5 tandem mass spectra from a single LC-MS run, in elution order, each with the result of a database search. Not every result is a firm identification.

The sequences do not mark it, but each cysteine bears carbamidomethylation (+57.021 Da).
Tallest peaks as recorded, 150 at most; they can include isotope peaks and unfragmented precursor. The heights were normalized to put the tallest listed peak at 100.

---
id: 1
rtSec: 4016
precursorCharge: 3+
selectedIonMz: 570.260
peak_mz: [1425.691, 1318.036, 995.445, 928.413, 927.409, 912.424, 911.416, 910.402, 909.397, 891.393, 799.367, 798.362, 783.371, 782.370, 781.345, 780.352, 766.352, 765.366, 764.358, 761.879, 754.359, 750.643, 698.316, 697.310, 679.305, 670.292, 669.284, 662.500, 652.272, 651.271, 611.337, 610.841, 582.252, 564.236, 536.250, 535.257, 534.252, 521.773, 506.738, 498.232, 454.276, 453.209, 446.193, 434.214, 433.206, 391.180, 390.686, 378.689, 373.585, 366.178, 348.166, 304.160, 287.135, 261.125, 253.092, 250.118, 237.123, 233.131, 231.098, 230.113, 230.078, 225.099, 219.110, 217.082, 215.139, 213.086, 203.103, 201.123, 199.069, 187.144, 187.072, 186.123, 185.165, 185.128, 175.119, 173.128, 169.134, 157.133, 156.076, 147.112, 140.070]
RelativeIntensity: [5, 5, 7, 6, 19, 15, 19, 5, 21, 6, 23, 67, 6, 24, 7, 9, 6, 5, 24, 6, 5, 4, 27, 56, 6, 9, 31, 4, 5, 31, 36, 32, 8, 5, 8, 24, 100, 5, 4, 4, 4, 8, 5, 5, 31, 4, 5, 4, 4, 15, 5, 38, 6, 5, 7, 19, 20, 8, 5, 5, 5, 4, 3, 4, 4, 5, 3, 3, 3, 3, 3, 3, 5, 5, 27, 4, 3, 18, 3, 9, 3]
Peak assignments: no ion series assigned
Possible sequences: unknown

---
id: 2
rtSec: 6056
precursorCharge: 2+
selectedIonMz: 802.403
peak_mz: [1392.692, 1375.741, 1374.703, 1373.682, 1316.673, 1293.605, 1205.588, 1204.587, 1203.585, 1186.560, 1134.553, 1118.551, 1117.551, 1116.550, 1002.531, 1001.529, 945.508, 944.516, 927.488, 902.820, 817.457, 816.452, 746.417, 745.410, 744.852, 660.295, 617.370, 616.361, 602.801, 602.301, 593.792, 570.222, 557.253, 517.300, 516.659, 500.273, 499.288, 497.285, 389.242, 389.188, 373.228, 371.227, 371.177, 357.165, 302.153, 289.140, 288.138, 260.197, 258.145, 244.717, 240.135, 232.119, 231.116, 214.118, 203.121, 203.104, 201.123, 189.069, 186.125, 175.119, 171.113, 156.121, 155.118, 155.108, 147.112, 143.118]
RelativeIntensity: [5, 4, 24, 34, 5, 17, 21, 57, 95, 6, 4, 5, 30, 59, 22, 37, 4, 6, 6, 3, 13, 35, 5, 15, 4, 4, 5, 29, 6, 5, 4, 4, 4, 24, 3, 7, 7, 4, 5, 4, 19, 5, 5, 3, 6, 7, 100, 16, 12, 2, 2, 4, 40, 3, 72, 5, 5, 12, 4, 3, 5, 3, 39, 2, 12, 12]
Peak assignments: no ion series assigned
Possible sequences: no reliable match

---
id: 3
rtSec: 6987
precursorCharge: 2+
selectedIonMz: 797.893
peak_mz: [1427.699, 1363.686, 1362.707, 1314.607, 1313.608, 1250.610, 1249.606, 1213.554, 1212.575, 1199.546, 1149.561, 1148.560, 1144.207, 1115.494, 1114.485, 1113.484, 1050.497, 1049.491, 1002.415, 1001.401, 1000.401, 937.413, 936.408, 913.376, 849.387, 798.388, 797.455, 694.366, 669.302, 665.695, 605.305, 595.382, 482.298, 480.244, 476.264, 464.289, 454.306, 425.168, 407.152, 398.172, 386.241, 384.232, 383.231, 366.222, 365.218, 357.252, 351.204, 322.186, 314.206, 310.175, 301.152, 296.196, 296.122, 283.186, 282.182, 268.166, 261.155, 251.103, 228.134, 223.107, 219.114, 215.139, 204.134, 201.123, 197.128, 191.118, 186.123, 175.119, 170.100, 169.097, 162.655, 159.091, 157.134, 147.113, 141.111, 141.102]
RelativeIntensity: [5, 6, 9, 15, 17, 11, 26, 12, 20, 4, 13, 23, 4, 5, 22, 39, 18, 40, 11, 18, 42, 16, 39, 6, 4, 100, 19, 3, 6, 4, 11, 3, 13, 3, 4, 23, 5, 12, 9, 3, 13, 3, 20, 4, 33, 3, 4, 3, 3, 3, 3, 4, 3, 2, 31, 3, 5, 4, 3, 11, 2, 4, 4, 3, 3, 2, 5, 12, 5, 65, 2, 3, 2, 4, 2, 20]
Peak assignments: no ion series assigned
Possible sequences: none found

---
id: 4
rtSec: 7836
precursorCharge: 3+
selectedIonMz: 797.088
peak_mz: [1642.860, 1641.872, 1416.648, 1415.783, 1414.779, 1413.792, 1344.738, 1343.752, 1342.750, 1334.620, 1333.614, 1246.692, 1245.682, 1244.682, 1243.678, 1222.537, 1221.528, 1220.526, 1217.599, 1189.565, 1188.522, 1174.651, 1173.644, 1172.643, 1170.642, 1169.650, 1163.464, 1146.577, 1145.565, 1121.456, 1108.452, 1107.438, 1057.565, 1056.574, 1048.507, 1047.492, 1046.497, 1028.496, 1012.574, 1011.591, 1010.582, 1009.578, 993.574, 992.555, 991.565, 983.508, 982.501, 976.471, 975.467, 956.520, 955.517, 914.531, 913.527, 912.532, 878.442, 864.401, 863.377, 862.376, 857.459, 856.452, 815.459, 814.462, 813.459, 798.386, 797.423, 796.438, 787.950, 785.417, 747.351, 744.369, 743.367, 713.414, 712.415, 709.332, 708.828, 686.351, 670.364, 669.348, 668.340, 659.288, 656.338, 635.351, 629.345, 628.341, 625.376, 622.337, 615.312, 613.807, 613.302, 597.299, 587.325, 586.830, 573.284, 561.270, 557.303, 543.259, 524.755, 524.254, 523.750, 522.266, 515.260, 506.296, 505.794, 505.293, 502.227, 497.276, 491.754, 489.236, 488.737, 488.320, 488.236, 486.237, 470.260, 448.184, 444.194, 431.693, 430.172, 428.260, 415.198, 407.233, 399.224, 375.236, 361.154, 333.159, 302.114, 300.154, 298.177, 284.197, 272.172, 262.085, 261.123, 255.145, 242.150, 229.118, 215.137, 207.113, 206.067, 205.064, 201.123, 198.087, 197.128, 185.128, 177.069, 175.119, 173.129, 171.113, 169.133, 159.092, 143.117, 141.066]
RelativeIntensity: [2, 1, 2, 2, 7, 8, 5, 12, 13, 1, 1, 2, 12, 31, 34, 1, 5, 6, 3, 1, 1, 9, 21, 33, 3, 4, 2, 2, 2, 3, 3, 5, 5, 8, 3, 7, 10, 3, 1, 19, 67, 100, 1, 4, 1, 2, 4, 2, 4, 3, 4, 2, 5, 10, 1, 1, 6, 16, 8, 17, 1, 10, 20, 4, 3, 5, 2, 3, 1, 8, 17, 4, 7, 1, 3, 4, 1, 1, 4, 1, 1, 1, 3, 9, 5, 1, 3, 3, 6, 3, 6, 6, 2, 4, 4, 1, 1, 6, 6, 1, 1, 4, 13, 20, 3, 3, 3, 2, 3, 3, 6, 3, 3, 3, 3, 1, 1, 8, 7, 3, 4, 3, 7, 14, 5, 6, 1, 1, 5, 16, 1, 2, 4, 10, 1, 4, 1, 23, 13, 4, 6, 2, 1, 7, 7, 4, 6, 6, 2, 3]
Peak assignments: no ion series assigned
Possible sequences: no confident match
Several fragments fit a peptide of similar m/z: VEGGDYDHSFIITVLDAEGVPR (3+, m/z 797.06): y_1 = 175.119, b_2 = 229.118, y_2 = 272.172, y_4 = 428.260, y_5 = 557.303, y_6 = 628.341, y_7 = 743.367, y_8 = 856.452, y_9 = 955.517, y_10 = 1056.574, b_10 = 1107.438, y_11 = 1169.650, b_11 = 1220.526, b_12 = 1333.614

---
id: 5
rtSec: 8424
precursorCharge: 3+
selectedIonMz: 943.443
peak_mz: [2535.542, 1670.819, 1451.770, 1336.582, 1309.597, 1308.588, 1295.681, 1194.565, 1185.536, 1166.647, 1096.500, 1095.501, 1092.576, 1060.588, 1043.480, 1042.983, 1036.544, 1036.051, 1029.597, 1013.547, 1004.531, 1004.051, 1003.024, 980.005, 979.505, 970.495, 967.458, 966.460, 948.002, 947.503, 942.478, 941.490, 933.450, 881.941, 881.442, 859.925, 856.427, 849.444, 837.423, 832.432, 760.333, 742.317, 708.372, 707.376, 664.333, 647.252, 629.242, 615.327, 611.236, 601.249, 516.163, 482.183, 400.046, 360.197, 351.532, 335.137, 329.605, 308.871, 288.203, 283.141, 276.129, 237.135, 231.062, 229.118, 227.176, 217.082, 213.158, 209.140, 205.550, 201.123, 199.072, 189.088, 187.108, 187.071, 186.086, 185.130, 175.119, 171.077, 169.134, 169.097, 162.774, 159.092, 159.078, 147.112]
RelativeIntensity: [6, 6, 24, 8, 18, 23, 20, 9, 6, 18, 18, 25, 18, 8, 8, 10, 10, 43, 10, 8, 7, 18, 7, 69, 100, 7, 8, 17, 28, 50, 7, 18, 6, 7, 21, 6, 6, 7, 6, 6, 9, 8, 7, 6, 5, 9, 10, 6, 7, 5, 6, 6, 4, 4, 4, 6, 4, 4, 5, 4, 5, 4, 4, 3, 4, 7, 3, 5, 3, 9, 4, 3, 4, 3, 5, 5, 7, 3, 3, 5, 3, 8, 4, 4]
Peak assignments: y_1 +R = 175.119, y_2 +L = 288.203, y_5 +YQE = 708.372, y_6 +E = 837.423, y_7 +E = 966.460, y_8 +E = 1095.501, y_9 +V = 1194.565, y_10 +N = 1308.588, b_11 = 1336.582, imm(W) = 159.092, y_7 iso1 = 967.458, y_8 iso1 = 1096.500, y_10 iso1 = 1309.597
Possible sequences:
1. LKFDWEDMDGVLANVEEEYQELR [0.90]

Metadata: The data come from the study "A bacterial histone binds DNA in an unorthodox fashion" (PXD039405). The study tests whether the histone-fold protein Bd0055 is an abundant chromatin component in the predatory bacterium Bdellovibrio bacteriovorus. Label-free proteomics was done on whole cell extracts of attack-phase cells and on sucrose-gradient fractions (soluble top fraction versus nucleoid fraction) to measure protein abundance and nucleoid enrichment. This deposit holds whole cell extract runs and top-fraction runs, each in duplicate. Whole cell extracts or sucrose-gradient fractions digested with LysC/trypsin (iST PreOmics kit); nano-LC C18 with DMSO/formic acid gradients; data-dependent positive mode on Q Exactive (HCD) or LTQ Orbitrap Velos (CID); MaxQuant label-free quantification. The sample: organism: Bdellovibrio bacteriovorus; material: cells; extract: whole cell extract; method: Q Exactive, HCD, 120 min gradient. Proteolysis was carried out with trypsin. Fragmentation: HCD.